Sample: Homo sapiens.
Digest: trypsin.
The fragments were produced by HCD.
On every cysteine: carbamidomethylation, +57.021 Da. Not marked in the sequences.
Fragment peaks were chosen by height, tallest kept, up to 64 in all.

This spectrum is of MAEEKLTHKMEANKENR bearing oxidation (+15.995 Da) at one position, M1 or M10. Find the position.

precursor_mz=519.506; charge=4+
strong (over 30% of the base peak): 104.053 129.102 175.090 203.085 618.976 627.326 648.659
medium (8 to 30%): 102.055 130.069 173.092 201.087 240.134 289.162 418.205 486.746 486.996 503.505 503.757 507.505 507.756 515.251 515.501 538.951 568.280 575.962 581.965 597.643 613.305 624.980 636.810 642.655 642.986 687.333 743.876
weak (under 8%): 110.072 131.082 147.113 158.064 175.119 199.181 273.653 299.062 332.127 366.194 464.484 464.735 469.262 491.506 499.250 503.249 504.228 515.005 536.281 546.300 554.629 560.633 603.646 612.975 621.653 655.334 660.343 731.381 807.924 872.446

Judged by b2 at 203.085, y15³⁺ at 624.980 and y16³⁺ at 648.659, the fit is to M10 and not to M1. M10 bears the modification, and the peptide is MAEEKLTHKM(+15.99)EANKENR.

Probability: 0.99
Peak identities: 102.055 [Imm-E], 104.053 [Imm-M], 110.072 [Imm-H], 173.092 [AE-CO internal], 175.090 [a2], 175.119 [y1], 201.087 [AE internal], 203.085 [b2], 273.653 [y4²⁺], 289.162 [y2], 332.127 [b3], 366.194 [y6²⁺], 418.205 [y3], 486.746 [y16⁴⁺], 486.996 [y16⁴⁺+i], 503.505 [precursor-CH4SO⁴⁺], 503.757 [precursor-CH4SO⁴⁺+i], 504.228 [y8²⁺], 515.005 [precursor-H2O⁴⁺], 515.251 [precursor-NH3⁴⁺], 515.501 [precursor-NH3⁴⁺+i], 536.281 [y9-CH4SO²⁺], 538.951 [y13³⁺], 546.300 [y4], 568.280 [y9²⁺], 581.965 [y14³⁺], 624.980 [y15³⁺], 636.810 [y10²⁺], 648.659 [y16³⁺], 655.334 [y11-CH4SO²⁺], 660.343 [y5], 687.333 [y11²⁺], 731.381 [y6], 743.876 [y12²⁺], 807.924 [y13²⁺], 872.446 [y14²⁺]